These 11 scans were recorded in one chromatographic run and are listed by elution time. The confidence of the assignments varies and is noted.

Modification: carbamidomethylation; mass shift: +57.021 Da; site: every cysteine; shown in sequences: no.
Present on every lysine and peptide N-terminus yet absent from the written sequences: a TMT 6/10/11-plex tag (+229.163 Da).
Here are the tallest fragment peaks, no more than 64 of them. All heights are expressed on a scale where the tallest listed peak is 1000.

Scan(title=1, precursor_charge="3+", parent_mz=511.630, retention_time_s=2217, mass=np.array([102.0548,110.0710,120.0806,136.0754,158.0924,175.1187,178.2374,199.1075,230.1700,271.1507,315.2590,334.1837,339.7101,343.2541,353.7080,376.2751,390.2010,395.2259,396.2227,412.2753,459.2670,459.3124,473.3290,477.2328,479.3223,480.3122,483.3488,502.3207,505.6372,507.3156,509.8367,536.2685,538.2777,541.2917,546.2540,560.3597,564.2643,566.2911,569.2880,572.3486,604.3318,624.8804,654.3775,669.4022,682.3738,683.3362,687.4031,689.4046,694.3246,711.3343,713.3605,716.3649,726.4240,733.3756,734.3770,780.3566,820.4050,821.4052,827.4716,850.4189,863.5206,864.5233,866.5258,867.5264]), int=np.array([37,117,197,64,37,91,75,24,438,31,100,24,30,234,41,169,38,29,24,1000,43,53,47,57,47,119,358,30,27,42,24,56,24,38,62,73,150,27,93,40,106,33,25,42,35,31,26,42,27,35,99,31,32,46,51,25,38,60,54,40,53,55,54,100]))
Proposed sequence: IHPETGPLGGGIR (prob. 99%)
Calculated monoisotopic mass: 1531.8674 Da | Bonds covered: 8 of 12 | Source protein: Sema domain-containing protein (UBA7, A0ABI7ZKW7) | Protein positions: 848-860 | Precursor neutral mass: 1531.868 Da
Identified fragments: 230.1700 is cleaved tag; 343.2541 is b1; 480.3122 is b2; 110.0710 is immonium H; 315.2590 is a1; 175.1187 is y1; 827.4716 is y9; 459.2670 is y5; 669.4022 is y7; 353.7080 is b4^2; 572.3486 is y6; 158.0924 is y1-NH3; 102.0548 is immonium E; 726.4240 is y8; 395.2259 is b5-H2O^2

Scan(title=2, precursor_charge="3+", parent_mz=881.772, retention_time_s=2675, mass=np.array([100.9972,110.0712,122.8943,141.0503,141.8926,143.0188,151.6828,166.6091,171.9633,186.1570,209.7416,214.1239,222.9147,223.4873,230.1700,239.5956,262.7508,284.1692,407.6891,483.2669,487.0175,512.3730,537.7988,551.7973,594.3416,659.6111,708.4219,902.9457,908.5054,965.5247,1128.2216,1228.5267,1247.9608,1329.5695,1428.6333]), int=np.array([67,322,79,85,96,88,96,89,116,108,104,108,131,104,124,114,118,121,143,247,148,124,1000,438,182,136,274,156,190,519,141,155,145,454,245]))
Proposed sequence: VLHEAEGHIVTCETNTGEVYR (prob. 90%)
Calculated monoisotopic mass: 2642.2962 Da | Bonds covered: 7 of 20 | Source protein: Small nuclear ribonucleoprotein Sm D3 (SNRPD3, A0ABI7Z3C8) | Protein positions: 9-29 | Precursor neutral mass: 2642.294 Da
Identified fragments: 965.5247 is b7; 1329.5695 is y11; 551.7973 is b8^2; 110.0712 is immonium H; 708.4219 is b4; 483.2669 is b7^2; 1428.6333 is y12; 908.5054 is b6; 1228.5267 is y10; 230.1700 is cleaved tag

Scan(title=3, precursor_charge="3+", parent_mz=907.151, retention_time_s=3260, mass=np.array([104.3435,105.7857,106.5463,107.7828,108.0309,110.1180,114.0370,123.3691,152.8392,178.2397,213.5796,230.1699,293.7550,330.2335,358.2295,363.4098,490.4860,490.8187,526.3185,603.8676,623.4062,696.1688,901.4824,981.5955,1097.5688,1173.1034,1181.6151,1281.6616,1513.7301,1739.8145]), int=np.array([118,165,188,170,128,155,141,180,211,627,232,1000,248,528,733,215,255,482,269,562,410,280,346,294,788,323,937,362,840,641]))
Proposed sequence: QPAPKPEPSYSEYASVQVQR (prob. 60%)
Precursor neutral mass: 2718.431 Da
Identified fragments: 230.1699 is cleaved tag; 1181.6151 is y19^2; 1513.7301 is y13; 1097.5688 is y17^2; 358.2295 is b1; 1739.8145 is y15; 603.8676 is b7^2; 330.2335 is a1; 490.8187 is b5^2; 623.4062 is internal PAPK; 901.4824 is p-NH3^3; 1173.1034 is y19-NH3^2; 526.3185 is b3

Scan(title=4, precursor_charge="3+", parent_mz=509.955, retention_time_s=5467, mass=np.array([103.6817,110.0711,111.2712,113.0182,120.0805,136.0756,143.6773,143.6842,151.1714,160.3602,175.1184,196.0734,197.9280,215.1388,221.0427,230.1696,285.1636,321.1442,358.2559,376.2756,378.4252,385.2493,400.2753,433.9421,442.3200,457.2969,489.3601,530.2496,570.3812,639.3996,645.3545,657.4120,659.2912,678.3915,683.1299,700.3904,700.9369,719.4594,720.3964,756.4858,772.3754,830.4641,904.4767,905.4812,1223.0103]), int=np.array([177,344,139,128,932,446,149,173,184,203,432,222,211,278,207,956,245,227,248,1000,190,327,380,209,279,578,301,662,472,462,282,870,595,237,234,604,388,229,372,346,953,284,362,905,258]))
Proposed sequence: GIGISVLEMSHR (prob. 99%)
Calculated monoisotopic mass: 1526.8442 Da | Bonds covered: 8 of 11 | Source protein: Phosphoserine aminotransferase (PSAT1, A0ABI7Y154) | Protein positions: 34-45 | Precursor neutral mass: 1526.843 Da
Identified fragments: 230.1696 is cleaved tag; 772.3754 is y6; 657.4120 is b5; 530.2496 is y4; 659.2912 is y5; 457.2969 is b3; 570.3812 is b4; 639.3996 is b5-H2O; 175.1184 is y1; 400.2753 is b2; 756.4858 is b6; 110.0711 is immonium H; 321.1442 is y5-H2O^2

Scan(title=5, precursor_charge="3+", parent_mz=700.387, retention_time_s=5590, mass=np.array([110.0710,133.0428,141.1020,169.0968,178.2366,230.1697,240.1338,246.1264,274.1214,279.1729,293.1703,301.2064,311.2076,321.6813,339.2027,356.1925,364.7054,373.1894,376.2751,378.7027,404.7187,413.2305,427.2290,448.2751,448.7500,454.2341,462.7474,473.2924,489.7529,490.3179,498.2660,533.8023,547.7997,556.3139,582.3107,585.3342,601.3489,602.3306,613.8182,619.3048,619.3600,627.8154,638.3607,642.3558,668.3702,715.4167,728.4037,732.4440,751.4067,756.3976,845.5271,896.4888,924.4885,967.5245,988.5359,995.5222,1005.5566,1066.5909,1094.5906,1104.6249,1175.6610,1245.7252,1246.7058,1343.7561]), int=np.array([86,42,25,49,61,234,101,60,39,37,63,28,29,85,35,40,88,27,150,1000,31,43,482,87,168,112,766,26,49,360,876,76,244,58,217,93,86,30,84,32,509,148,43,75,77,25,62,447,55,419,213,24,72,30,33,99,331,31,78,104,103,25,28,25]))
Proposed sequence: AFHGNPAAVCLLENK (prob. 99%)
Calculated monoisotopic mass: 2098.1399 Da | Bonds covered: 14 of 14 | Source protein: Phenazine biosynthesis like protein domain containing (PBLD, A0ABI7ZBV2) | Protein positions: 15-29 | Precursor neutral mass: 2098.139 Da
Identified fragments: 378.7027 is b5^2; 498.2660 is b8^2; 462.7474 is b7^2; 619.3600 is y3; 427.2290 is b6^2; 732.4440 is y4; 756.3976 is b5; 490.3179 is y2; 1005.5566 is y6; 547.7997 is b9^2; 230.1697 is cleaved tag; 845.5271 is y5; 376.2751 is y1; 627.8154 is b10^2; 454.2341 is b7-NH3^2; 1104.6249 is y7; 1175.6610 is y8; 240.1338 is internal PAA; 995.5222 is b8; 585.3342 is b3; 448.2751 is b2; 601.3489 is y3-H2O; 110.0710 is immonium H; 321.6813 is b4^2; 1094.5906 is b9; 642.3558 is b4; 924.4885 is b7; 293.1703 is b3^2; 728.4037 is a5; 246.1264 is internal CL-CO; 489.7529 is b8-NH3^2; 169.0968 is internal PA; 133.0428 is immonium C(cam); 274.1214 is internal CL; 339.2027 is internal PAAV; 988.5359 is y6-NH3; 619.3048 is b10-NH3^2; 1066.5909 is a9; 967.5245 is a8; 602.3306 is y3-NH3; 1246.7058 is y9; 301.2064 is b1; 373.1894 is internal VCL; 473.2924 is y2-NH3; 715.4167 is y4-NH3; 1343.7561 is y10; 141.1020 is internal PA-CO; 896.4888 is a7

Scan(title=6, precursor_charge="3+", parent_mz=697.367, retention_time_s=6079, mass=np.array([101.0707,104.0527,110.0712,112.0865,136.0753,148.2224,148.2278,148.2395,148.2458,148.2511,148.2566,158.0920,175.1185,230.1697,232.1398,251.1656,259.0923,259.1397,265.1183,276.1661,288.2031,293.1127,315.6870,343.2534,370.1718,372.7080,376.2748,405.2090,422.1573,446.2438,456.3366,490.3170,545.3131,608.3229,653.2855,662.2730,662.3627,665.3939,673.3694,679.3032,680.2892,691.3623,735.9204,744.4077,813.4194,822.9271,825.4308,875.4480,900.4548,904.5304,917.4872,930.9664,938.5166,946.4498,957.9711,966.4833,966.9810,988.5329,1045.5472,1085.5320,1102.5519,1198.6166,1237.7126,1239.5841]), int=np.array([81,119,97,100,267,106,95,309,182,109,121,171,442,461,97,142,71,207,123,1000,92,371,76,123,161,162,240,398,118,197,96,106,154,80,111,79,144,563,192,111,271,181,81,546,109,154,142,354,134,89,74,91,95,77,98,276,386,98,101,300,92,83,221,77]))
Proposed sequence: SEVQAMLGQSAEELRGR (prob. 99%)
Calculated monoisotopic mass: 2089.0789 Da | Bonds covered: 11 of 16 | Source protein: Apolipoprotein E (NOP53, A0ABI7Y5R7) | Protein positions: 351-367 | Precursor neutral mass: 2089.079 Da
Identified fragments: 744.4077 is b5; 230.1697 is cleaved tag; 175.1185 is y1; 875.4480 is b6; 1085.5320 is y10-NH3; 446.2438 is b2; 673.3694 is b4; 691.3623 is p-H2O^3; 158.0920 is y1-NH3; 545.3131 is b3; 822.9271 is y15^2; 251.1656 is y4^2; 900.4548 is y8-NH3; 104.0527 is immonium M; 813.4194 is y7-NH3; 1045.5472 is b8; 112.0865 is immonium R-NH3; 988.5329 is b7; 232.1398 is y2; 1102.5519 is y10; 1198.6166 is y11-NH3; 101.0707 is immonium Q; 608.3229 is y11^2; 315.6870 is y5^2

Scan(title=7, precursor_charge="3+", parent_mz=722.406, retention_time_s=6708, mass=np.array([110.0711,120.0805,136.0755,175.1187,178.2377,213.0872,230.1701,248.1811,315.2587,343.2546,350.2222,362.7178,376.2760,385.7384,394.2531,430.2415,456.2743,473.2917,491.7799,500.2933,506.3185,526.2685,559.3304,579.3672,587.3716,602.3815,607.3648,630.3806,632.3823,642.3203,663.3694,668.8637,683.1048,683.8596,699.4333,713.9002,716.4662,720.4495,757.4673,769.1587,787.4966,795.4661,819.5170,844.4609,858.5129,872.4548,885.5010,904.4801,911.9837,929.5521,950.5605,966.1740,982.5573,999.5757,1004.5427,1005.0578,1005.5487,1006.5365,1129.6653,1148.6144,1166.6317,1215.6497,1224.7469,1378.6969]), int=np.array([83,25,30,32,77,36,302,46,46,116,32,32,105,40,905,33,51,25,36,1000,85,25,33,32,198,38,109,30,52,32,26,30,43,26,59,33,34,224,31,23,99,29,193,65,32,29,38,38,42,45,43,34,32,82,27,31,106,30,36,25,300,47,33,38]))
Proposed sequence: LYTLVMTDPDAPSRK (prob. 99%)
Calculated monoisotopic mass: 2164.1968 Da | Bonds covered: 10 of 14 | Source protein: Phosphatidylethanolamine-binding protein 1 (PEBP1, A0ABI7Z938) | Protein positions: 106-120 | Precursor neutral mass: 2164.196 Da
Identified fragments: 500.2933 is y7^2; 394.2531 is y5^2; 230.1701 is cleaved tag; 1166.6317 is b8; 720.4495 is b4; 819.5170 is b5; 343.2546 is b1; 607.3648 is b3; 376.2760 is y1; 787.4966 is y5; 506.3185 is b2; 999.5757 is y7; 699.4333 is y4-NH3; 1215.6497 is y9; 315.2587 is a1; 950.5605 is b6; 911.9837 is y14^2; 385.7384 is y5-NH3^2; 885.5010 is y6-NH3; 602.3815 is y3-NH3; 213.0872 is internal DP; 491.7799 is y7-NH3^2; 716.4662 is y4; 579.3672 is a3; 350.2222 is y4-NH3^2; 982.5573 is y7-NH3; 136.0755 is immonium Y; 1148.6144 is b8-H2O

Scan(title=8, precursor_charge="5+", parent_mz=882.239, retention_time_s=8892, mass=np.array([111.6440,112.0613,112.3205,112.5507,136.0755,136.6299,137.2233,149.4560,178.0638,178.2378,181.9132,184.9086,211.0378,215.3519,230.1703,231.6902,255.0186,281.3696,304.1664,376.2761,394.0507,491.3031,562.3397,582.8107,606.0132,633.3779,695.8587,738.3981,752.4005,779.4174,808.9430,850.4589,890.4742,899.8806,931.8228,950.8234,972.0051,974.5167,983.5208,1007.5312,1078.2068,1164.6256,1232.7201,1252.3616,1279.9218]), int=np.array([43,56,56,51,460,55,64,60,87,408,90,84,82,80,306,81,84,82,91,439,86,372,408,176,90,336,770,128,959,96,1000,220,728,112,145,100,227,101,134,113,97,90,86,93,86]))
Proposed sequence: RHPYFYAPELLYYAEEYKGVFTECCEAADK (prob. 90%)
Calculated monoisotopic mass: 4406.1637 Da | Bonds covered: 12 of 29 | Source protein: Albumin (ALB, P49064) | Protein positions: 169-198 | Precursor neutral mass: 4406.159 Da
Identified fragments: 808.9430 is b11^2; 752.4005 is b10^2; 695.8587 is b9^2; 890.4742 is b12^2; 136.0755 is immonium Y; 376.2761 is y1; 562.3397 is y3; 491.3031 is y2; 633.3779 is y4; 230.1703 is cleaved tag; 972.0051 is b13^2; 582.8107 is b7^2; 983.5208 is b20^3; 1007.5312 is b14^2; 779.4174 is internal EEYK; 304.1664 is internal GVF; 1164.6256 is b7

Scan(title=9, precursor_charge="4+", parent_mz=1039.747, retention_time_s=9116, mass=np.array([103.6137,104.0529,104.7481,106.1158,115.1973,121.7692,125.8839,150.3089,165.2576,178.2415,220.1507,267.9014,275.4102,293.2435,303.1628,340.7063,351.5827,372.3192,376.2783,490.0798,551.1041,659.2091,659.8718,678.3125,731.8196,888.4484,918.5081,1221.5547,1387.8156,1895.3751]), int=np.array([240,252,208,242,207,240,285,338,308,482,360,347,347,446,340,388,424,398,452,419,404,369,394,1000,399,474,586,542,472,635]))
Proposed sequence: MGEMPLMDSILCDGLTDAFHNYHM[Oxidation]GITAENVAK (prob. 55%)
Precursor neutral mass: 4154.959 Da
Identified fragments: 678.3125 is b4; 1221.5547 is b9; 888.4484 is b6; 376.2783 is y1; 104.0529 is immonium M

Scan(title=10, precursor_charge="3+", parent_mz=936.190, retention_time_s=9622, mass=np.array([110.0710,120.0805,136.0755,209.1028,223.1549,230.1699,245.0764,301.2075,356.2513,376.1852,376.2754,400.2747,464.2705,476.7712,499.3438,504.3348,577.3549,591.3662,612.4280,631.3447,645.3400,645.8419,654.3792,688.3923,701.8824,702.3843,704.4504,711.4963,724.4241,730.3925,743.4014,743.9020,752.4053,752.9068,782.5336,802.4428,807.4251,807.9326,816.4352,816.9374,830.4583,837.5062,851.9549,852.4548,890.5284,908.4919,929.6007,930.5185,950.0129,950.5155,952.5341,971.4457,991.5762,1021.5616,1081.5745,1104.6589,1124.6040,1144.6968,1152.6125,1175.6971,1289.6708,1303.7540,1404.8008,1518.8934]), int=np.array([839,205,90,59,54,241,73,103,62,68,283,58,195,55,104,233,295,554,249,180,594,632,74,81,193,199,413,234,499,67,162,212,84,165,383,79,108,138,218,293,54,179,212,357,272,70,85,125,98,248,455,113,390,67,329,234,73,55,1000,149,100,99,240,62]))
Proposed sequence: AYIFIDEAHITQALTWLSQK (prob. 99%)
Calculated monoisotopic mass: 2805.5471 Da | Bonds covered: 19 of 19 | Source protein: Alpha-2-macroglobulin (A2M, A0ABI7YCN6) | Protein positions: 1044-1063 | Precursor neutral mass: 2805.548 Da
Identified fragments: 1152.6125 is b8; 110.0710 is immonium H; 645.8419 is b9^2 13C; 645.3400 is b9^2; 591.3662 is y3; 724.4241 is b4; 952.5341 is b6; 704.4504 is y4; 991.5762 is y6; 852.4548 is b13^2 13C; 1081.5745 is b7; 577.3549 is b3; 816.9374 is b12^2 13C; 376.2754 is y1; 890.5284 is y5; 230.1699 is cleaved tag; 1404.8008 is y10; 1104.6589 is y7; 504.3348 is y2; 816.4352 is b12^2; 851.9549 is b13^2; 743.9020 is b11-H2O^2 13C; 120.0805 is immonium F; 702.3843 is b10^2 13C; 464.2705 is b2; 701.8824 is b10^2; 837.5062 is b5; 743.4014 is b11-H2O^2; 1175.6971 is y8; 807.9326 is b12-H2O^2 13C; 930.5185 is p-NH3^3; 807.4251 is b12-H2O^2; 301.2075 is b1; 1289.6708 is b9; 1303.7540 is y9; 950.0129 is b15-H2O^2; 136.0755 is immonium Y; 752.4053 is b11^2; 245.0764 is internal DE; 908.4919 is b14^2; 376.1852 is internal FID; 209.1028 is internal AH

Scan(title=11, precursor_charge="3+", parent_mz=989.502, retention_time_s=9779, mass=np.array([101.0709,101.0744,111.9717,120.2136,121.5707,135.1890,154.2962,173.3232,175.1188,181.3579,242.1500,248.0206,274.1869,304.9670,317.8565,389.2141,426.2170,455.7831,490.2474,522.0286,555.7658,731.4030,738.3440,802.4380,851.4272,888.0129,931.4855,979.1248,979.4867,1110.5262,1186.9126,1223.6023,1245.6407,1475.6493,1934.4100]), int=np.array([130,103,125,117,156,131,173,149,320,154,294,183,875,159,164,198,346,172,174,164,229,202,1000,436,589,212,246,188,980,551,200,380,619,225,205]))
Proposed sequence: YCGQLQMIQEQISNLEAQITDVR (prob. 99%)
Calculated monoisotopic mass: 2965.4840 Da | Bonds covered: 12 of 22 | Source protein: Keratin, type I cytoskeletal 9 (KRT9, P35527) | Protein positions: 405-427 | Precursor neutral mass: 2965.484 Da
Identified fragments: 738.3440 is b4; 979.4867 is b6; 274.1869 is y2; 1245.6407 is y11; 851.4272 is b5; 1110.5262 is b7; 802.4380 is y7; 1223.6023 is b8; 175.1188 is y1; 242.1500 is internal QL; 931.4855 is y8; 731.4030 is y6; 389.2141 is y3; 101.0709 is immonium Q

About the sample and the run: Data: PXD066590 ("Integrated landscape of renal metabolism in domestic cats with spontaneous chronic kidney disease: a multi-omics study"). Source organism: Felis catus. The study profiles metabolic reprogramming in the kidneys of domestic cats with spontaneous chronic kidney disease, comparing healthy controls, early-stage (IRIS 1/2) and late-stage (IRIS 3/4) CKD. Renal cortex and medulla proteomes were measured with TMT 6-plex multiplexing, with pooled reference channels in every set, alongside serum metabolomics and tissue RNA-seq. Sample details: material: kidney medulla. Proteolysis was carried out with trypsin. Measured on Orbitrap Fusion Lumos.